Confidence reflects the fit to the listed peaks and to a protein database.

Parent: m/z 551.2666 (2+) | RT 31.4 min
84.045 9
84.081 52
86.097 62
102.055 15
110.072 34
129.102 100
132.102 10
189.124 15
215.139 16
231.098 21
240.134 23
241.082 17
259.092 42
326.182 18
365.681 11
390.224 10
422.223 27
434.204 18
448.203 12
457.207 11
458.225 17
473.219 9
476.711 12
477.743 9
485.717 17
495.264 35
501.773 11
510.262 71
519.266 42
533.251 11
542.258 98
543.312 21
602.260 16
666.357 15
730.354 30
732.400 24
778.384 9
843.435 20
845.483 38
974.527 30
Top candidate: EEIKEM(+15.99)HGL - secure, 99%
Modifications: oxidation on M6 | Intensity explained: 60% | Backbone bonds with an ion: 7 of 8 | From protein: BolA-like protein 3 (BOLA3, Q53S33) | Protein positions: 90-98 | Protein's organism: Homo sapiens | Observed mass: 1100.519 Da | Stretches of unproven order: none
Ion assignments:
- 84.05: imm(E-18)
- 84.08: imm(K-17)
- 86.10: imm(L/I)
- 102.06: a1
- 110.07: imm(H)
- 132.10: y1
- 189.12: y2
- 231.10: a2
- 241.08: b2-18
- 259.09: b2
- 326.18: y3
- 365.68: y6(2+)
- 390.22: y7-64(2+)
- 422.22: y7(2+)
- 448.20: b7-18(2+)
- 457.21: b7(2+)
- 473.22: y4
- 476.71: b8-18(2+)
- 477.74: y8-18(2+)
- 485.72: b8(2+)
- 519.27: precursor-64(2+)
- 542.26: precursor-18(2+)
- 602.26: y5
- 666.36: y6-64
- 730.35: y6
- 843.44: y7

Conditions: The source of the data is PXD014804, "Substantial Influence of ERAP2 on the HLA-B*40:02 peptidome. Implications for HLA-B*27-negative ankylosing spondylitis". Taxon: Homo sapiens. Conditions of this sample: strain: HMy2.C1R transfected with HLA-B*40:02; material: B lymphoblastoid cells; extract: HLA class I-bound peptides (W6/32 immunoaffinity, acid elution). Enzyme: none (no digestion step). The instrument was Q Exactive, and the fragmentation method was HCD.